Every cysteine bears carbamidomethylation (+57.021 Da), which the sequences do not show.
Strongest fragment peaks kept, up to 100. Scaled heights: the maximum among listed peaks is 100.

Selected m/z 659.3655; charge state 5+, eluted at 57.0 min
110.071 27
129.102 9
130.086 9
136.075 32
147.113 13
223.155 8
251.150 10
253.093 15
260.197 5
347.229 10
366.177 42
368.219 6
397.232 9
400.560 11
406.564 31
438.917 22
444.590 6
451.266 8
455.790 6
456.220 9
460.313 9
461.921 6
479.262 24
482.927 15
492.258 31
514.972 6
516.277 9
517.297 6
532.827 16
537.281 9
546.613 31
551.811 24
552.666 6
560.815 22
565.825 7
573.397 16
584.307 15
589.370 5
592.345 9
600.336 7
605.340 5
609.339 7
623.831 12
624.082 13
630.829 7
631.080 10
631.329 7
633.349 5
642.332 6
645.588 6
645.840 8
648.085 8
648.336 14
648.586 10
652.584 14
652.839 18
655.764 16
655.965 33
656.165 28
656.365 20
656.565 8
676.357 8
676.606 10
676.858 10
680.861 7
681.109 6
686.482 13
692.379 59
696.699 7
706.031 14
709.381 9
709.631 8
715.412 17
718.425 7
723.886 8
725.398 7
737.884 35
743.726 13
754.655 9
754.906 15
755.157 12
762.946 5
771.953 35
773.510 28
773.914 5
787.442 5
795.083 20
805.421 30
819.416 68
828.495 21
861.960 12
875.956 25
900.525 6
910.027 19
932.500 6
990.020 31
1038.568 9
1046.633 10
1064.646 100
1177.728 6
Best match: SRPDRPKPVSPPCYIIDHIPGHSLLLSIK
Estimated probability: 0.99
Mods: only the fixed ones
Elemental formula: C149H242N42O40S
Error: -0.1 ppm
Explained intensity: 70%
Backbone bonds with an ion: 21 of 28
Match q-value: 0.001
Protein: SWI/SNF chromatin-remodeling complex subunit SNF5 (SNF5, P18480)
Species: Saccharomyces cerevisiae
Neutral mass: 3291.791 Da
Order not shown by the fragments: S1-D4, R5-P6, K7-V9, P20-G21
Fragment annotation: 147.113 [y1] | 260.197 [y2] | 347.229 [y3] | 460.313 [y4] | 573.397 [y5] | 686.482 [y6] | 773.510 [y7] | 455.790 [y8^2+] | 1064.646 [y10] | 532.827 [y10^2+] | 1177.728 [y11] | 589.370 [y11^2+] | 715.412 [y13^2+] | 771.953 [y14^2+] | 514.972 [y14^3+] | 828.495 [y15^2+] | 552.666 [y15^3+] | 910.027 [y16^2+] | 1038.568 [y18^2+] | 456.220 [b4] | 709.381 [b6] | 517.297 [b9^2+] | 560.815 [b10^2+] | 609.339 [b11^2+] | 406.564 [b11^3+] | 438.917 [b12^3+] | 737.884 [b13^2+] | 492.258 [b13^3+] | 819.416 [b14^2+] | 546.613 [b14^3+] | 875.956 [b15^2+] | 584.307 [b15^3+] | 932.500 [b16^2+] | 990.020 [b17^2+] | 706.031 [b18^3+] | 743.726 [b19^3+] | 795.083 [b21^3+] | 129.102 [y1-H2O] | 130.086 [y1-NH3] | 1046.633 [y10-H2O] | 762.946 [y14-H2O^2+] | 551.811 [b10-H2O^2+] | 600.336 [b11-H2O^2+] | 655.764 [precursor-H2O^5+] | 655.965 [precursor-NH3^5+] | 223.155 [int. HI-CO] | 251.150 [int. HI] | 253.093 [int. DH] | 366.177 [int. IDH] | 451.266 [int. HSLL] | 479.262 [int. IIDH] | 605.340 [int. PGHSLL] | 110.071 [imm H] | 136.075 [imm Y] | 656.165 [precursor-NH3^5+ M+1] | 656.365 [precursor-NH3^5+ M+2] | 656.565 [precursor-NH3^5+ M+3]

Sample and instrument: Origin (species): Saccharomyces cerevisiae. FLAG-purified SWI/SNF with 29N59 nucleosomes and Gal4-VP16, BS3 crosslinked, TCA precipitated, reduced, alkylated, trypsin digested, C18 desalted, strong cation exchange fractionated; LTQ Orbitrap Elite; pLink and Nexus crosslink search. Sample details: material: purified SWI/SNF complex bound to nucleosomes; treatment: BS3 crosslinking; dose: 115 uM BS3; time: 2 h crosslinking. Cleaved with trypsin. The instrument was LTQ Orbitrap Elite, and the fragmentation method was HCD.